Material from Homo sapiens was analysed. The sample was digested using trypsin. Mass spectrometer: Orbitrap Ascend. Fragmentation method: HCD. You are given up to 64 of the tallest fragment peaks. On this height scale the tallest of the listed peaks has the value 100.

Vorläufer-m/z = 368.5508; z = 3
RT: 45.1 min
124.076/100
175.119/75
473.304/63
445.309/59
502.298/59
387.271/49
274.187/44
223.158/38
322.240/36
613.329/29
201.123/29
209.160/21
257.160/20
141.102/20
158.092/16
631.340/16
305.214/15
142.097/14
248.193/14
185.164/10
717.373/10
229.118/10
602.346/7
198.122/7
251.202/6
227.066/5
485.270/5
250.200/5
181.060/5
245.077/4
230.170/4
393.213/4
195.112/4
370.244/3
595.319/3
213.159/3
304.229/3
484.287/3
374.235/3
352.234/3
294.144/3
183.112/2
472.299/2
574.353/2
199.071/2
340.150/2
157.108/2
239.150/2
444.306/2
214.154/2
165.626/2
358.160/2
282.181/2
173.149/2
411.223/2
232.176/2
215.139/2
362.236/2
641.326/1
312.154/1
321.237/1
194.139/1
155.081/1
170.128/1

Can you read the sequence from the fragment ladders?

With m/z 368.5508 and charge 3+, the precursor has a neutral mass of 1102.631 Da.

Beginning at water plus a proton (19.018), read the y ions from the C-terminus:
y1 175.119: +156.101 = R
y2 274.187: +99.068 = V
y3 387.271: +113.084 = L/I
y4 502.298: +115.027 = D
y5 631.340: +129.042 = E
From the end of the y ladder to the whole peptide (MH+): 472.30 = possibly A + P, after taking off the terminal +304.21 (order not shown)

b fragments, read from the N-terminus, starting with one proton (1.007):
b1 374.235: +373.228 = S(-18.01) with the terminal +304.21
b2 473.304: +99.069 = V
b3 602.346: +129.042 = E
b4 717.373: +115.027 = D
From the end of the b ladder to the whole peptide (MH+, less water): 368.25 = a stretch of undetermined residues

The spectrum is assigned to (+304.21)-S(-18.01)VEDLVR, calculated mass 1102.631 Da. The ladders do not distinguish L from I.

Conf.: highly likely
Labelled peaks:
  157.11 y1-H2O+
  158.09 y1-NH3+
  175.12 y1+
  185.16 LV-CO internal
  194.14 y3++
  201.12 VE-CO internal
  213.16 LV internal
  227.07 ED-H2O internal
  229.12 VE internal
  245.08 ED internal
  257.16 y2-NH3+
  274.19 y2+
  305.21 tag ion
  340.15 EDL-H2O internal
  358.16 EDL internal
  370.24 y3-NH3+
  374.24 b1+
  387.27 y3+
  445.31 a2+
  473.30 b2+
  484.29 y4-H2O+
  485.27 y4-NH3+
  502.30 y4+
  574.35 a3+
  602.35 b3+
  613.33 y5-H2O+
  631.34 y5+
  717.37 b4+